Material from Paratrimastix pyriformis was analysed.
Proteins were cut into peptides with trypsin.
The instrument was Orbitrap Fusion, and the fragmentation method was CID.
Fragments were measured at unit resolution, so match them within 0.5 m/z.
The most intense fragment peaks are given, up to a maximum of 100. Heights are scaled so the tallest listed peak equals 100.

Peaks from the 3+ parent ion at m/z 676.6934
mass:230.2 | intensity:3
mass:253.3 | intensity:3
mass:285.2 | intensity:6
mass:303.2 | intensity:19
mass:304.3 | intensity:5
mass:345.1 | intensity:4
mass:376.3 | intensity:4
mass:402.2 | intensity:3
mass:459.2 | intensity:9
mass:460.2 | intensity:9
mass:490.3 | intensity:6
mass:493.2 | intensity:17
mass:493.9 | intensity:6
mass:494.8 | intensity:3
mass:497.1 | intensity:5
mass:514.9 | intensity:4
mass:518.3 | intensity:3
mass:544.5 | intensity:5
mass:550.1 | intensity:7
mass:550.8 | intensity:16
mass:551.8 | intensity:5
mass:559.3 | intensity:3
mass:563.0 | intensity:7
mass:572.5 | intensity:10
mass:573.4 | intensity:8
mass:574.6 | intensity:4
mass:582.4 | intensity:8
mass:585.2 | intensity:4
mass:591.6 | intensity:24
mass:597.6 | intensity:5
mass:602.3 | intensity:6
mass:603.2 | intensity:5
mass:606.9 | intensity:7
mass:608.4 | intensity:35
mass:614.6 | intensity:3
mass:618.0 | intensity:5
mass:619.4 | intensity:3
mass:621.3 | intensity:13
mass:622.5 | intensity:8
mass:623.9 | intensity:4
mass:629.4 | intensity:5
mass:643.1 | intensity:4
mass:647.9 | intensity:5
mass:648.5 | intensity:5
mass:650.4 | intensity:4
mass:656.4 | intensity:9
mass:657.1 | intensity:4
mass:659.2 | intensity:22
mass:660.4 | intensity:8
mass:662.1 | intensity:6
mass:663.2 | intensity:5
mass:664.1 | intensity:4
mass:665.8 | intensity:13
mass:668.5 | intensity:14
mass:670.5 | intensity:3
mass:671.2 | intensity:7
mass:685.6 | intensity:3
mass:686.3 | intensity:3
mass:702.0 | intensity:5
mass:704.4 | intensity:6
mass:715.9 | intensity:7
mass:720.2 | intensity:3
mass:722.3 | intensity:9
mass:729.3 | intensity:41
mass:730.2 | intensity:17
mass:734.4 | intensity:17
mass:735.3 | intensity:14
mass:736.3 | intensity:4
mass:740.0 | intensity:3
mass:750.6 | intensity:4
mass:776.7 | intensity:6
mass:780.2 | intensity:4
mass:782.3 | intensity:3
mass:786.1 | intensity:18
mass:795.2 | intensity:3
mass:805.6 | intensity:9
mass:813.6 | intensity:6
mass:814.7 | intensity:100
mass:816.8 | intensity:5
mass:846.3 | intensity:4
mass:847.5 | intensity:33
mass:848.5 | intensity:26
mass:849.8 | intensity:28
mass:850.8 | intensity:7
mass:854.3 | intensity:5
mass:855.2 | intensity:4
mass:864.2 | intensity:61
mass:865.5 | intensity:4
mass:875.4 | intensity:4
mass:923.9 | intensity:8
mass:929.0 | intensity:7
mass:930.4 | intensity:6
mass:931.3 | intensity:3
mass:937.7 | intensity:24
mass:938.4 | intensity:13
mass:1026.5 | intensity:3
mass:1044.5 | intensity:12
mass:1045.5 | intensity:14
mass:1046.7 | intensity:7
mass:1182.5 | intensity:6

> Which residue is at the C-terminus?
H, histidine.

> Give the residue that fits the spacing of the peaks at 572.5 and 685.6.
A gap of 113.1 fits leucine or isoleucine (L/I), residue mass 113.1.

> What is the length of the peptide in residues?
The peptide is 15 residues long.

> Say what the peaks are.
303.2 = y2, 402.2 = y3, 459.2 = y4, 572.5 = y5, 685.6 = y6, 1044.5 = y9, 591.6 = y10++, 647.9 = y11++, 704.4 = y12++, 345.1 = b1, 621.3 = b3, 734.4 = b4, 847.5 = b5, 493.2 = b6++, 729.3 = b10++

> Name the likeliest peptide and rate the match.
(+229.16)-DYLLLHDDELLGVFH
Conf.: 99%

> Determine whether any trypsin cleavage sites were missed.
Zero.